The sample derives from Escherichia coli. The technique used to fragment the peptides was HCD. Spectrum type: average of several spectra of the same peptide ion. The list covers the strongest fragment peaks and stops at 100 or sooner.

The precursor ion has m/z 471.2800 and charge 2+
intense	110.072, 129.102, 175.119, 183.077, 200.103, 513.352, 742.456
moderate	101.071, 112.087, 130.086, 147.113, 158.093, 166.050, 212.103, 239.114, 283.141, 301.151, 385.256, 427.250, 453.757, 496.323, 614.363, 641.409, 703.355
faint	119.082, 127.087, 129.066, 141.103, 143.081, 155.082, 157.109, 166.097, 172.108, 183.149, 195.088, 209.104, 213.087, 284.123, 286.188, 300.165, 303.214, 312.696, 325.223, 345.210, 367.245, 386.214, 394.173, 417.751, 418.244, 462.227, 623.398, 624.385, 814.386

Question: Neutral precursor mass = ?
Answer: Result 940.545 Da; calc: (m/z − 1.00728) × 2.

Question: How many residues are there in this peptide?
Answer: 8 amino acid residues.

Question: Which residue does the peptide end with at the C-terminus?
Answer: K, lysine.

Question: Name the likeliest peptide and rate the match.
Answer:
- AQTQPLRK, probability 0.99

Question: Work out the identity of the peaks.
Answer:
mz,ion
101.071,imm(Q)
112.087,imm(R-NH3)
129.102,y1-H2O
130.086,y1-NH3
147.113,y1
172.108,a2
183.077,b2-NH3
200.103,b2
283.141,b3-H2O
284.123,b3-NH3
286.188,y2-NH3
301.151,b3
303.214,y2
312.696,y5-NH3²⁺
367.245,int(PLR)
427.250,y7-NH3²⁺
496.323,y4-NH3
513.352,y4
624.385,y5-NH3
641.409,y5
742.456,y6

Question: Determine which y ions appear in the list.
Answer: y1, y2, y4, y5 and y6.